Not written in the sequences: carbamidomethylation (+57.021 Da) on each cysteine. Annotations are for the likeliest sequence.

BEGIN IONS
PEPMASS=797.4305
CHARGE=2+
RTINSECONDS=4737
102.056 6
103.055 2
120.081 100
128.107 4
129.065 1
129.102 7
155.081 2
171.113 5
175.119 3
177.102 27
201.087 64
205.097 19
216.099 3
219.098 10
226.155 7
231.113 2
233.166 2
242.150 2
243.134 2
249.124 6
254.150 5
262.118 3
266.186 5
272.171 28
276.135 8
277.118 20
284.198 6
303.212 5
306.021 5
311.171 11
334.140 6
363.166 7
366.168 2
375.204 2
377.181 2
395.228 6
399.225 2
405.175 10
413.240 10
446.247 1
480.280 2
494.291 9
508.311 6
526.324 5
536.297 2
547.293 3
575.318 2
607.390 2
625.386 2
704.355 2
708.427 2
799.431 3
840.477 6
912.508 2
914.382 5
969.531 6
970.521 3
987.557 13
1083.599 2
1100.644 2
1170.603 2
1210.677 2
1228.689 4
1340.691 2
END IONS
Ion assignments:
m/z 219.10: y2
m/z 366.17: y3
m/z 284.20: b2
m/z 413.24: b3
m/z 526.32: b4
m/z 625.39: b5
m/z 840.48: b7
m/z 987.56: b8
m/z 1100.64: b9
m/z 1228.69: b11
m/z 201.09: y2-H2O
m/z 405.18: y4-H2O
m/z 266.19: b2-H2O
m/z 395.23: b3-H2O
m/z 508.31: b4-H2O
m/z 607.39: b5-H2O
m/z 708.43: b6-H2O
m/z 969.53: b8-H2O
m/z 970.52: b8-NH3
m/z 1083.60: b9-NH3
m/z 1210.68: b11-H2O
m/z 128.11: a1
m/z 129.07: internal AG
m/z 177.10: internal GF-CO
m/z 205.10: internal GF
m/z 216.10: internal TN
m/z 242.15: internal LAG
m/z 243.13: internal EI
m/z 249.12: internal FE-CO
m/z 262.12: internal NF
m/z 276.14: internal AGF
m/z 277.12: internal FE
m/z 334.14: internal GFE
m/z 363.17: internal TNF
m/z 375.20: internal NFL
m/z 102.06: imm. E
m/z 120.08: imm. F
Candidate: [+42.0106]-LKEIVTNFLAGFEA - 0.85
Mods: acetylation on the N-terminus
Elemental formula: C75H116N16O22
Calculated monoisotopic mass: 1592.8450 Da
Explained intensity: 76%
Cleavages seen: 9 of 13
Source protein: ATP synthase F(1) complex subunit alpha, mitochondrial (ATP5F1A, P25705)
Residues: 540-553
Order taken from the database: L1-K2, T6-N7, A10-G11, E13-A14

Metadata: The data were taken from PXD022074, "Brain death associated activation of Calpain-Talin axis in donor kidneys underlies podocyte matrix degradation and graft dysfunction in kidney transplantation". Origin (species): Homo sapiens. Conditions of this sample: run type: fraction series; material: kidney cortex biopsy, pooled; fraction: gel slice 13. Enzymatic digestion was performed using trypsin. MS/MS acquired on Q Exactive HF.